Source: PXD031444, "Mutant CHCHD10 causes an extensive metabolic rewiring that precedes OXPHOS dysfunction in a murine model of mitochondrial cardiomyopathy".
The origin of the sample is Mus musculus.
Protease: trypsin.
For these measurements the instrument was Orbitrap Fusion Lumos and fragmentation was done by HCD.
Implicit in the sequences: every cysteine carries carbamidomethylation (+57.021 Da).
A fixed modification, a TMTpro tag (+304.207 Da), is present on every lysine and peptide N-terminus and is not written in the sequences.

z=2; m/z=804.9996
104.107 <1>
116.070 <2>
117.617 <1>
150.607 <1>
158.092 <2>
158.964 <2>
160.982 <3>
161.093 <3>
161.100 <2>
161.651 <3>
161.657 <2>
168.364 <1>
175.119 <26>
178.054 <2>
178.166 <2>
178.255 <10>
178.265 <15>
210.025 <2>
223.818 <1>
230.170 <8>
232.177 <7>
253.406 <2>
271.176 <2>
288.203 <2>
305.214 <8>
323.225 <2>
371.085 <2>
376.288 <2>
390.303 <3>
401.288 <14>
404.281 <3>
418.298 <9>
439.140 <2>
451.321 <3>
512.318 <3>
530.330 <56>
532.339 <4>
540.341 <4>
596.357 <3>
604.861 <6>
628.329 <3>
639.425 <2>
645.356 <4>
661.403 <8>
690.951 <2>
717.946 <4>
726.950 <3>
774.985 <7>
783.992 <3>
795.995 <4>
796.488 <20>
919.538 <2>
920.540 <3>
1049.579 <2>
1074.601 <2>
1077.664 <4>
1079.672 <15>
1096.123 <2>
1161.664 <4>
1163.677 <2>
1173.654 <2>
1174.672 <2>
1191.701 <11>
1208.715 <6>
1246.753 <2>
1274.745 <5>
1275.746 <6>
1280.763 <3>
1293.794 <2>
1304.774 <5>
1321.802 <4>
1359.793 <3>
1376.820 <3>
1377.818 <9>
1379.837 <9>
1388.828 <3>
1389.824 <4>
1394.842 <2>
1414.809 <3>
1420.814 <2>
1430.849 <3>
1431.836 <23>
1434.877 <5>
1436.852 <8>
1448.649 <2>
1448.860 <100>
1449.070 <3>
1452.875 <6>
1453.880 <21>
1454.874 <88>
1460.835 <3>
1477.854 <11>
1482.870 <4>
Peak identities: 530.330 (y4); 175.119 (y1); 796.488 (precursor-NH3²⁺); 1079.672 (b4); 401.288 (y3); 1191.701 (y7); 418.298 (b1); 661.403 (b6²⁺); 305.214 (intact tag); 604.861 (b5²⁺); 1208.715 (b5); 1304.774 (b6-NH3); 1434.877 (b7); 717.946 (b7²⁺); 645.356 (y5); 532.339 (b2); 540.341 (b4²⁺); 1321.802 (b6); 1077.664 (y6); 795.995 (precursor-H2O²⁺); 390.303 (a1); 512.318 (y4-H2O); 628.329 (y5-NH3); 596.357 (y7²⁺); 1174.672 (y7-NH3); 271.176 (y2-NH3); 288.203 (y2); 158.092 (y1-NH3)
Shortlist:
1. INKDELIR | 99%
Modified residues: only the fixed ones
Chemical formula: C59[13C]14H127N15[15N]4O20
Error: -0.6 ppm
Bonds covered: 7 of 7
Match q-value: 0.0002
Species: Mus musculus
Precursor neutral mass: 1607.985 Da